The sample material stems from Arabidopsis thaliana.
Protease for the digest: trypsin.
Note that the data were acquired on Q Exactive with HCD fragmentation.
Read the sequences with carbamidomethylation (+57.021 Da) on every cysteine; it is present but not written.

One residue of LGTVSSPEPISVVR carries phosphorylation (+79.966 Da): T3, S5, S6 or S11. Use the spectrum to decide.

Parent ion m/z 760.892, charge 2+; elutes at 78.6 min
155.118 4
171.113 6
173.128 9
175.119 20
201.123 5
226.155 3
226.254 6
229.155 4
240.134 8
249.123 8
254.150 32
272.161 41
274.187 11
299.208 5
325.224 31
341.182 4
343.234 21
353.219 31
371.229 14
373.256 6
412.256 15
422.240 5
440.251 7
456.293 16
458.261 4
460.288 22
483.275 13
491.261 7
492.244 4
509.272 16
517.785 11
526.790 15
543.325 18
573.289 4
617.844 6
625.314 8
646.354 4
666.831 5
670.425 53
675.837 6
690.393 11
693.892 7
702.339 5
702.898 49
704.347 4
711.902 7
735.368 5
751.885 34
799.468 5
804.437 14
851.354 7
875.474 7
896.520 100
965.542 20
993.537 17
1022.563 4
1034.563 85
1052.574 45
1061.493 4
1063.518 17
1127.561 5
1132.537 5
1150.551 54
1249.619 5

The residue carrying it is S6: LGTVSS(+79.97)PEPISVVR. S6 accounts for b5 at 458.261 and y9 at 1063.518, which S5 cannot do. The ions b3 at 272.161, y9 at 1063.518 and y10 at 1150.551 fit S6 and not T3. On the basis of y4 at 460.288, y6 at 670.425 and y8 at 896.520, the site that fits is S6, not S11.

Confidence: almost certain
Fragment ions: 896.520 y8 | 1150.551 y10 | 670.425 y6 | 1052.574 y10-H3PO4 | 272.161 b3 | 751.885 prec-H2O^2 | 254.150 b3-H2O | 353.219 b4-H2O | 460.288 y4 | 343.234 a4 | 175.119 y1 | 965.542 y9-H3PO4 | 1063.518 y9 | 526.790 y10-H3PO4^2 | 371.229 b4 | 483.275 y9-H3PO4^2 | 274.187 y2 | 173.128 internal TV-CO | 625.314 y11^2 | 440.251 b5-H2O | 851.354 b8 | 711.902 prec-H3PO4^2 | 373.256 y3 | 675.837 y12^2 | 171.113 b2 | 201.123 internal TV | 799.468 y7 | 666.831 y12-H2O^2 | 1249.619 y11 | 1132.537 y10-H2O | 704.347 y13^2 | 1061.493 b10 | 458.261 b5